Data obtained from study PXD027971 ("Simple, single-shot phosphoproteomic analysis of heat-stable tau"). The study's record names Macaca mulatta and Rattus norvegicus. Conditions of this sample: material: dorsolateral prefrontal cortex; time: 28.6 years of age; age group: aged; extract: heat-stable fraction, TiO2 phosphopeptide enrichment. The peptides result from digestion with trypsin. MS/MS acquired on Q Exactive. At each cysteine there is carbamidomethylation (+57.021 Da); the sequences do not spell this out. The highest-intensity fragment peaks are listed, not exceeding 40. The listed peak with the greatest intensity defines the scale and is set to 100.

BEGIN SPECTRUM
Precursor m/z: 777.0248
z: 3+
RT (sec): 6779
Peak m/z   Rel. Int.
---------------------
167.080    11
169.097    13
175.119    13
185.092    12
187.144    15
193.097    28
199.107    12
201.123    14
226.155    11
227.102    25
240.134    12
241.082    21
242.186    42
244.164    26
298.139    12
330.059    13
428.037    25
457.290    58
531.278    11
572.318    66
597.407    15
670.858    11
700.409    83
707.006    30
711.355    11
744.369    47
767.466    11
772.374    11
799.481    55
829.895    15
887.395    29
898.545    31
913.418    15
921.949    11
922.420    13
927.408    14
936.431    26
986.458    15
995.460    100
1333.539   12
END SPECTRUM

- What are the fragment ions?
  226.155 [y2-H2O], 242.186 [b2], 244.164 [y2], 457.290 [y4], 572.318 [y5], 700.409 [y6], 744.369 [p-H3PO4+++], 772.374 [y13++], 799.481 [y7], 829.895 [y14++], 887.395 [y15++], 898.545 [y8], 995.460 [y17-H3PO4++], 1333.539 [b11-H3PO4]

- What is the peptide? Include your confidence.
  LKFS[Phospho]DDEEEEEVVKDGRPK
Match confidence: confident
Close rivals: none close

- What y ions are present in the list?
  y2, y4, y5, y6, y7, y8, y13, y14 and y15.